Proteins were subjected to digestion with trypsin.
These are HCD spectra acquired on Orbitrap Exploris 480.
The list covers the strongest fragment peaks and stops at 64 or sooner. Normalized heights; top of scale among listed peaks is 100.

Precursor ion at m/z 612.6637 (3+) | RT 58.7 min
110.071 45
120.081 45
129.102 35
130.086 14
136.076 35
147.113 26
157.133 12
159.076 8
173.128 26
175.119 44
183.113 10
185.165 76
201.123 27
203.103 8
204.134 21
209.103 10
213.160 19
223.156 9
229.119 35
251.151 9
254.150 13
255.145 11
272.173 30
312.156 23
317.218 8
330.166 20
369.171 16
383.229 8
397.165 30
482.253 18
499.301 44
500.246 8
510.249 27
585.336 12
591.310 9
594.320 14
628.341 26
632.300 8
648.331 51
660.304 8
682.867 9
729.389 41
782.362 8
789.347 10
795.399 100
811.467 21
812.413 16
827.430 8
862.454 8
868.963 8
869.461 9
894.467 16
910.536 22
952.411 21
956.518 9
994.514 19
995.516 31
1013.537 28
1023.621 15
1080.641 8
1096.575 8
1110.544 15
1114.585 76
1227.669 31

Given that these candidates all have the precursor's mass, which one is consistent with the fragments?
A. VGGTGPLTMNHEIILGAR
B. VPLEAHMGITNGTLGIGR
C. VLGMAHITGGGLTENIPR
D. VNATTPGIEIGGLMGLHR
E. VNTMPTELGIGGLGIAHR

Which one? C, VLGMAHITGGGLTENIPR.

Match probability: 99%
Ions assigned:
- 110.071: imm(H)
- 159.076: int. TG
- 175.119: y1
- 185.165: a2
- 209.103: int. AH
- 213.160: b2
- 223.156: int. HI-CO
- 251.151: int. HI
- 255.145: y2-NH3
- 272.173: y2
- 397.165: int. GMAH
- 499.301: y4
- 591.310: b6-H2O
- 628.341: y5
- 682.867: y13²⁺
- 729.389: y6
- 812.413: y16²⁺
- 862.454: b9-H2O
- 868.963: y17²⁺
- 869.461: y17²⁺ 13C
- 956.518: y9
- 994.514: b11
- 1013.537: y10
- 1096.575: y11-H2O
- 1114.585: y11
- 1227.669: y12